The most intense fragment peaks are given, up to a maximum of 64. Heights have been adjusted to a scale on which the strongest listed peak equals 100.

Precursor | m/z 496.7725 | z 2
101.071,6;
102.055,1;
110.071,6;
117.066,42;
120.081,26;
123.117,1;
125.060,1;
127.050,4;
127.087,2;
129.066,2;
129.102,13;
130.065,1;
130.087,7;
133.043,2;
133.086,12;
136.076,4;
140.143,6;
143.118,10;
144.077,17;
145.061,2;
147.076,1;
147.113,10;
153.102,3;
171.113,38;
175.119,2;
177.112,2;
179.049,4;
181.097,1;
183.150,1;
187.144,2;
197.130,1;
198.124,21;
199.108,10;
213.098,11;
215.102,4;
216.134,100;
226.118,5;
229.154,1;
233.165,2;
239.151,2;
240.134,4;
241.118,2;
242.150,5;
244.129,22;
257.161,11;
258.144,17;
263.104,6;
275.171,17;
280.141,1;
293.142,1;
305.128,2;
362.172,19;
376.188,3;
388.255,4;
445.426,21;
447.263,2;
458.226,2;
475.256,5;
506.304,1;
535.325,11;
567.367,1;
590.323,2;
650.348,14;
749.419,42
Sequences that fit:
1) [+57.0215]-SVVDFIQK, 0.85
2) something unlisted, 0.15
Mods: carbamidomethylation on the N-terminus | Formula: C45H73N11O14 | Error: -3.4 ppm | Protein: Carboxypeptidase A4 (CPA4, Q9UI42) | Protein's organism: Homo sapiens
Fragment ions: 101.071 [immonium Q]; 117.066 [a1]; 120.081 [immonium F]; 129.102 [y1-18]; 130.087 [y1-17]; 145.061 [b1]; 147.113 [y1]; 215.102 [internal-VD]; 216.134 [a2]; 226.118 [b2-18]; 242.150 [internal-IQ]; 244.129 [b2]; 257.161 [y2-18]; 258.144 [y2-17]; 263.104 [internal-DF]; 275.171 [y2]; 362.172 [internal-VDF]; 376.188 [internal-DFI]; 388.255 [y3]; 458.226 [b4]; 475.256 [internal-VDFI]; 535.325 [y4]; 650.348 [y5]; 749.419 [y6]

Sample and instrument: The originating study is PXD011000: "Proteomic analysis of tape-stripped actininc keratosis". Sample species: Homo sapiens. The study evaluates tape stripping of the stratum corneum as a non-invasive way to profile the skin proteome in actinic keratosis. Tape strips from lesional and normal skin of five patients were analysed by label-free LC-MS/MS, each in two technical replicate injections. Recorded for this sample: material: skin stratum corneum (tape strip); clinical group: actinic keratosis lesion. Proteolysis: trypsin. Fragment spectra were generated by HCD and measured on Q Exactive.